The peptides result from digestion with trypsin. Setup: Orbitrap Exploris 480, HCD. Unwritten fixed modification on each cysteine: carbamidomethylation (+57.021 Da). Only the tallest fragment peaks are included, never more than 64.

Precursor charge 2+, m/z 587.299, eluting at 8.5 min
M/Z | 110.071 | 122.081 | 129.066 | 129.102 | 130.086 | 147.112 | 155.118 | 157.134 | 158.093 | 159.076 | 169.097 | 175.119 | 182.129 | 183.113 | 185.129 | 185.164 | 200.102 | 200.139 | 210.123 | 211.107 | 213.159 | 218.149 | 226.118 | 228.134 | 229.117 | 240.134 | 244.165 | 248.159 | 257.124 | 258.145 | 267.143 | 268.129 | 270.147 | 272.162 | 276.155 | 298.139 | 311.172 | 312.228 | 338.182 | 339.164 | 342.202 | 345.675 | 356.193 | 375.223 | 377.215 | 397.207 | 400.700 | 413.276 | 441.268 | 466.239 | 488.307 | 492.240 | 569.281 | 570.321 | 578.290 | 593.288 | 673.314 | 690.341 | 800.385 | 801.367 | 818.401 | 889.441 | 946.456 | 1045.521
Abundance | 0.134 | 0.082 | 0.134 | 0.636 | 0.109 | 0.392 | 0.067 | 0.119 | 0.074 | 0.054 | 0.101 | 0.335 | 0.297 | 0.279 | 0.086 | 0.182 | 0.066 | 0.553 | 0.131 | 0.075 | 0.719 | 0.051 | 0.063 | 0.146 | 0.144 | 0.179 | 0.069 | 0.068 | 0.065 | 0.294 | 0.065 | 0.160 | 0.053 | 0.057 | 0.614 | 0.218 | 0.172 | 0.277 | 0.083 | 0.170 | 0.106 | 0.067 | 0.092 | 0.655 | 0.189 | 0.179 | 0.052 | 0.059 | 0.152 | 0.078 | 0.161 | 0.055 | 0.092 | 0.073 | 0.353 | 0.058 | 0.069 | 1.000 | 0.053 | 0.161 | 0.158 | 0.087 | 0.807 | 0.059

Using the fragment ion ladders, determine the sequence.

Precursor at m/z 587.299 and 2+, hence neutral mass 1172.583 Da.

In the y series, reading runs from the C-terminus and begins at water plus a proton (19.018):
y1 175.119: +156.101 = R
y3 377.215: +202.096 = tentatively A + M, or T + T, order unknown
y4 492.240: +115.025 = D
y5 593.288: +101.048 = T
y6 690.341: +97.053 = P
y7 818.401: +128.060 = Q
y8 889.441: +71.040 = A
y9 946.456: +57.015 = G
y10 1045.521: +99.065 = V
Between the last y ion and the whole peptide (MH+): 128.07 = Q

b series | from N-terminus | start H+ (1.007):
b2 228.134: +227.127 = tentatively A + R, or L/I + N, or Q + V, order unknown
b(n) 356.193: +128.059 = tentatively Q, or A + G, order unknown

These steps get as far as QVGAQPTD[202.096 Da]R, leaving the gaps open.

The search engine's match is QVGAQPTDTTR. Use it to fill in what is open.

The gap of 202.096 is TT, calculated 202.095.
Whole peptide: calculated 1172.579 Da, measured 1172.583.

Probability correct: 99%
Marked peaks: 175.119: y1 +R; 377.215: y3 +TT; 492.240: y4 +D; 593.288: y5 +T; 690.341: y6 +P; 345.675: y6++; 818.401: y7 +Q; 889.441: y8 +A; 946.456: y9 +G; 1045.521: y10 +V; 228.134: b2 +QV; 356.193: b4 +GA; 158.093: y1-NH3; 673.314: y6-NH3; 800.385: y7-H2O; 801.367: y7-NH3; 400.700: y7-H2O++; 210.123: b2-H2O; 211.107: b2-NH3; 267.143: b3-H2O; 268.129: b3-NH3; 338.182: b4-H2O; 339.164: b4-NH3; 466.239: b5-H2O; 200.139: a2; 578.290: precursor-H2O++; 129.066: int GA; 200.102: int AQ; 226.118: int QP; 257.124: int GAQ